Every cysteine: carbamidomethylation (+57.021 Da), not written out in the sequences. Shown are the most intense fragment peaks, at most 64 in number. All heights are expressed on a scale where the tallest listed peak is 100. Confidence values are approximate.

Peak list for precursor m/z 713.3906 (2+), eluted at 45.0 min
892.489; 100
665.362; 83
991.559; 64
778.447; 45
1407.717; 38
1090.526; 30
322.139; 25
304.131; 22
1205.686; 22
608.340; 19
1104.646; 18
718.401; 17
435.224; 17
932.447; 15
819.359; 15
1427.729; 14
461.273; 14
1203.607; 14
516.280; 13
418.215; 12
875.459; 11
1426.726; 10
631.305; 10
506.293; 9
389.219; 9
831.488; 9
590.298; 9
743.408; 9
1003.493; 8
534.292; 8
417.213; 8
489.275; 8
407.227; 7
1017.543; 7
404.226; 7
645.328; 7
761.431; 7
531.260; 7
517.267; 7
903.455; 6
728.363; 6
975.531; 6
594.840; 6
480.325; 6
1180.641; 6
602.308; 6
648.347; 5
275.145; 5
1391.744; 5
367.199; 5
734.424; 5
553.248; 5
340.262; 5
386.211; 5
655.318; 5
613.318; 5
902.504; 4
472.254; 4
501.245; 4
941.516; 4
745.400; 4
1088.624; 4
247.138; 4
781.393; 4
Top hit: GYTLVNLGFGGTVK
Est. probability: 0.99
Elemental formula: C66H104N16O19
Monoisotopic mass: 1424.7664 Da
Matched intensity: 57%
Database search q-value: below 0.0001
Order not shown by the fragments: G1-Y2, G10-K14
Assigned peaks:
892.489; 100 = y9
665.362; 83 = y7
991.559; 64 = y10
778.447; 45 = y8
1407.717; 38 = ?
1090.526; 30 = ?
322.139; 25 = b3
304.131; 22 = b3-H2O
1205.686; 22 = y12
608.340; 19 = y6
1104.646; 18 = y11
718.401; 17 = ?
435.224; 17 = b4
932.447; 15 = ?
819.359; 15 = ?
1427.729; 14 = ?
461.273; 14 = y5
1203.607; 14 = ?
516.280; 13 = b5-H2O
418.215; 12 = ?
875.459; 11 = y9-NH3
1426.726; 10 = ?
631.305; 10 = b6-NH3
506.293; 9 = ?
389.219; 9 = ?
831.488; 9 = ?
590.298; 9 = ?
743.408; 9 = b7-H2O
1003.493; 8 = ?
534.292; 8 = b5
417.213; 8 = b4-H2O
489.275; 8 = ?
407.227; 7 = a4
1017.543; 7 = ?
404.226; 7 = ?
645.328; 7 = ?
761.431; 7 = ?
531.260; 7 = ?
517.267; 7 = ?
903.455; 6 = ?
728.363; 6 = ?
975.531; 6 = ?
594.840; 6 = y12-NH3^2+
480.325; 6 = ?
1180.641; 6 = ?
602.308; 6 = ?
648.347; 5 = ?
275.145; 5 = ?
1391.744; 5 = ?
367.199; 5 = ?
734.424; 5 = ?
553.248; 5 = ?
340.262; 5 = ?
386.211; 5 = ?
655.318; 5 = ?
613.318; 5 = ?
902.504; 4 = ?
472.254; 4 = ?
501.245; 4 = ?
941.516; 4 = ?
745.400; 4 = ?
1088.624; 4 = ?
247.138; 4 = ?
781.393; 4 = ?

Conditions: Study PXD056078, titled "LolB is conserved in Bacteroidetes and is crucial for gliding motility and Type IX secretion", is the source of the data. The sample was taken from Flavobacterium johnsoniae. The protease used was trypsin. The spectra were recorded on timsTOF Pro.